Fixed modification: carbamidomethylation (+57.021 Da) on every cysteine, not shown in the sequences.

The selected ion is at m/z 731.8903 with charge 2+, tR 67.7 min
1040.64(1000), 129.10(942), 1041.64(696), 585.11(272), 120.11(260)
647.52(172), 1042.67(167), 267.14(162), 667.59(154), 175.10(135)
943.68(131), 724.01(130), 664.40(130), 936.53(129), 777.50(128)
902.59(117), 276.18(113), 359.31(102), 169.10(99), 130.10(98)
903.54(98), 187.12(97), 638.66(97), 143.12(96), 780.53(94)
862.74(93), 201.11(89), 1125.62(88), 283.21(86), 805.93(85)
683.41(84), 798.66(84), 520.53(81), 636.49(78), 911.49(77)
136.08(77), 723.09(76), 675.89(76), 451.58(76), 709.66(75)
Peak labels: 175.10: y1 +R, 667.59: y5, 780.53: y6 +I, 943.68: y7 +Y, 1040.64: y8 +P, 585.11: y9^2 +K, 520.53: b4, 683.41: b5 +Y, 267.14: a2, 723.09: prec-18^2, 136.08: Y immonium, 1041.64: y8 isotope
What it could be:
#1 FFKPYILEYSR, near certain, 99%
Formula: C73H103N15O17 | Calculated mass: 1461.7656 Da | Mass error: +0.3 ppm | Bonds covered: 6 of 10 | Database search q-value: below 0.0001 | Neutral mass: 1461.766 Da | Stretches of unproven order: L7-S10

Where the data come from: Sample organism: Toxoplasma gondii. Proteins were proteolysed with trypsin. The instrument in this experiment was Orbitrap Eclipse. Fragment m/z values are accurate only to about 0.5.